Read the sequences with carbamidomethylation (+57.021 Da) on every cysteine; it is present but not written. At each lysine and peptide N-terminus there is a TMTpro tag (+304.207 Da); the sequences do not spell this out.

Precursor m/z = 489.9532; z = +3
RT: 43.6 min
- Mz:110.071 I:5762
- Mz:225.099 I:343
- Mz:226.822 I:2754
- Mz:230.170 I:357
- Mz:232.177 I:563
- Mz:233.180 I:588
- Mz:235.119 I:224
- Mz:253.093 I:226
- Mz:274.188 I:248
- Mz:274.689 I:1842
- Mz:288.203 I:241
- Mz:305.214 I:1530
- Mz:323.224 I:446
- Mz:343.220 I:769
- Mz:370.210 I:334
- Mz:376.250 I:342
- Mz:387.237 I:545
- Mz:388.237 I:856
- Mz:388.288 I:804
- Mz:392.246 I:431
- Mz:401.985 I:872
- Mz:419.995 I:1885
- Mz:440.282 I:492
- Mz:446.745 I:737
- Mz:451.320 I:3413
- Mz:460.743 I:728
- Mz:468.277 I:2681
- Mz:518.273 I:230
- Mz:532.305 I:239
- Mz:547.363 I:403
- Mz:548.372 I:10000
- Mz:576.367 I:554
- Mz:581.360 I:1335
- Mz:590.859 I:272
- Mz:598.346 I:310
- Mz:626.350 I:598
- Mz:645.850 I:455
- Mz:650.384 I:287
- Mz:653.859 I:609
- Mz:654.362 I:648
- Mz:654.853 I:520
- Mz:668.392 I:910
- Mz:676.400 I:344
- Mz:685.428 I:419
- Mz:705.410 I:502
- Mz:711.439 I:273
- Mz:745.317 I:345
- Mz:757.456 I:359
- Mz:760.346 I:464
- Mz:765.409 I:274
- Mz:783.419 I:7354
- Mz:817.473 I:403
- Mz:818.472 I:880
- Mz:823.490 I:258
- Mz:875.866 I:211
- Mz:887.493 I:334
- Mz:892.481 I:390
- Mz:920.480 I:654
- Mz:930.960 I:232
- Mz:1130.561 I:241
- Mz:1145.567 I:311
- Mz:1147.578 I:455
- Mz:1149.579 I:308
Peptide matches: {"YLSDHPK": "secure"}
Elemental formula: C55[13C]14H108N12[15N]4O18
Calculated mass: 1466.8379 Da
Error: -0.1 ppm
Intensity explained: 64%
Neutral mass: 1466.838 Da
Order not shown by the fragments: none
Assignments: 110.071: H immonium | 225.099: int(DH-CO) | 235.119: int(HP) | 253.093: int(DH) | 274.689: y2++ | 305.214: tag ion | 343.220: y3++ | 440.282: a1 | 451.320: y1 | 460.743: b5++ | 468.277: b1 | 548.372: y2 | 581.360: b2 | 650.384: b3-H2O | 668.392: b3 | 685.428: y3 | 765.409: b4-H2O | 783.419: b4 | 887.493: y5 | 892.481: a5 | 920.480: b5

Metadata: The sample was digested using trypsin. Instrument | Orbitrap Fusion Lumos.